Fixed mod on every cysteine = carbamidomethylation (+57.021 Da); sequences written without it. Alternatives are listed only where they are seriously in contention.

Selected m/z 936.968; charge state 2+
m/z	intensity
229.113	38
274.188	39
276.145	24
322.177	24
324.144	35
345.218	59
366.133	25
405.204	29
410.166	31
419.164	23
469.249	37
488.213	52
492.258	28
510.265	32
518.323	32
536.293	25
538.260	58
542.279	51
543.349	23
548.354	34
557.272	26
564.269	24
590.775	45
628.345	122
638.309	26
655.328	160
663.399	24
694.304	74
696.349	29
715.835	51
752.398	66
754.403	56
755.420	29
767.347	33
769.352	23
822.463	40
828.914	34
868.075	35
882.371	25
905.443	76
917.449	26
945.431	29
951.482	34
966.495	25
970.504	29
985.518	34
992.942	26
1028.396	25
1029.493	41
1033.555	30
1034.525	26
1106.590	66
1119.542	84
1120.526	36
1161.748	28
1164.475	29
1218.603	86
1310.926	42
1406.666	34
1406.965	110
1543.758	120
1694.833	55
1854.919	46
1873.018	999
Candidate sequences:
- AFIHWVSQPLMCEVR: probable, 90%
PTMs: only the fixed ones
Molecular formula: C85H129N23O21S2
Calculated mass: 1871.9175 Da
Species: Homo sapiens
Measured neutral mass: 1871.921 Da
Order taken from the database: A1-H4, S7-L10, M11-E13, V14-R15
Fragment assignments: 274.188 is y_2, 469.249 is b_4, 655.328 is b_5, 694.304 is y_5, 754.403 is b_6, 951.482 is b_8-18, 1119.542 is y_9, 1218.603 is y_10

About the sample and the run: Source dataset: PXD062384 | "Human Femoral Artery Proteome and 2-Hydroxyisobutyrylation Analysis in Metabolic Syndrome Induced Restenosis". This sample is of Homo sapiens origin. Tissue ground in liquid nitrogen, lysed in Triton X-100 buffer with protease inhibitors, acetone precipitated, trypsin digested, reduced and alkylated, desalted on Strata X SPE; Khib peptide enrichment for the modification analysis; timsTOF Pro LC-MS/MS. Protein cleavage by trypsin. The measurements were made on timsTOF Pro. Charge deconvolution was applied to those fragments whose charge was readable.